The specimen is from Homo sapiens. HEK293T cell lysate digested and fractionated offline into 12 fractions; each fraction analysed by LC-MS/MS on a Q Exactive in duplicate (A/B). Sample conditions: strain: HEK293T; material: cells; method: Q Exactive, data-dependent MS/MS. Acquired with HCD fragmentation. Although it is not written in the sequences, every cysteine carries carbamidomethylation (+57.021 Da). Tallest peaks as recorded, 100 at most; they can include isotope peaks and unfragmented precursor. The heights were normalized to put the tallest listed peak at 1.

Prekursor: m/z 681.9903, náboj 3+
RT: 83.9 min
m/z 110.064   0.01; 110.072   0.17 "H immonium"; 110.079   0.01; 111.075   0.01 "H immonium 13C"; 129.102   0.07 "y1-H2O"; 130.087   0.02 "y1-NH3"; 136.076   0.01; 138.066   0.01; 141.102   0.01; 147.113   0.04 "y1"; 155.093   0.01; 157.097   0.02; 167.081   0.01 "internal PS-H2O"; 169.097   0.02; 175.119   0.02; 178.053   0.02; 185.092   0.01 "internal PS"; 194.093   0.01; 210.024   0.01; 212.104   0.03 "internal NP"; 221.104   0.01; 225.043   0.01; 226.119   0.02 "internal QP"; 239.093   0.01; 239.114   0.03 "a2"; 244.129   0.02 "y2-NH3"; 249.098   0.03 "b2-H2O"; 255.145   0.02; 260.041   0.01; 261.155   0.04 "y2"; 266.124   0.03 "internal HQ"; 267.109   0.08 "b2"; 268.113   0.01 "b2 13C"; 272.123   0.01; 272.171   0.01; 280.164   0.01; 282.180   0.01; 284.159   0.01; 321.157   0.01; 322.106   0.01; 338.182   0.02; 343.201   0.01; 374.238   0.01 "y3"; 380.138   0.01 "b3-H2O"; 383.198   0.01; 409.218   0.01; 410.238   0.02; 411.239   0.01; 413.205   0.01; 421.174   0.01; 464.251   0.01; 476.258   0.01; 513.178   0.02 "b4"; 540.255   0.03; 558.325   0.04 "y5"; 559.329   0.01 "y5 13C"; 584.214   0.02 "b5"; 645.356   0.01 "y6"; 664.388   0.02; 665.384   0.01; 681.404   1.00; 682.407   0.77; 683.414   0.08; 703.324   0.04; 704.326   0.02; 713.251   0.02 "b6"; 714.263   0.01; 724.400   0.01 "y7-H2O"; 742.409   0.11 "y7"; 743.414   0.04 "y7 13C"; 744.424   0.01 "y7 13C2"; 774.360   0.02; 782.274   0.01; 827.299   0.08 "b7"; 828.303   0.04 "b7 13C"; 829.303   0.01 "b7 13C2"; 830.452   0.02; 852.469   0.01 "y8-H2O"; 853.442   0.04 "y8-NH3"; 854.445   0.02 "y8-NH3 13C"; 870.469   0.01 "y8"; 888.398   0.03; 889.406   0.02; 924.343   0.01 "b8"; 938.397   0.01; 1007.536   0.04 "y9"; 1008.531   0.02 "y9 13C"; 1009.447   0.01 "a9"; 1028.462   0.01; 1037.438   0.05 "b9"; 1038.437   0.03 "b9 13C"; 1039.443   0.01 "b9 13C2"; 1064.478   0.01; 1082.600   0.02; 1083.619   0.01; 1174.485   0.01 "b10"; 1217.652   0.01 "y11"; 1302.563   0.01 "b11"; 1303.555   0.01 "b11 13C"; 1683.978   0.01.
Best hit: HEMDAENPLHQPSPSLNK
Probability: 99%
Other contenders: none
Modified residues: none
Theoretical neutral mass: 2042.9480 Da
Precursor error: +0.5 ppm
Share of listed intensity explained: 35%
Order taken from the database: H1-E2, M3-D4, P14-S15
Probably co-isolated: VGDGM(ox)NAYMAYR/2 at m/z 682.29, with b2 157.10, y1 175.12, b3 272.12, y2 338.18, y3 409.22, y5 703.32, y6 774.36, y7 888.40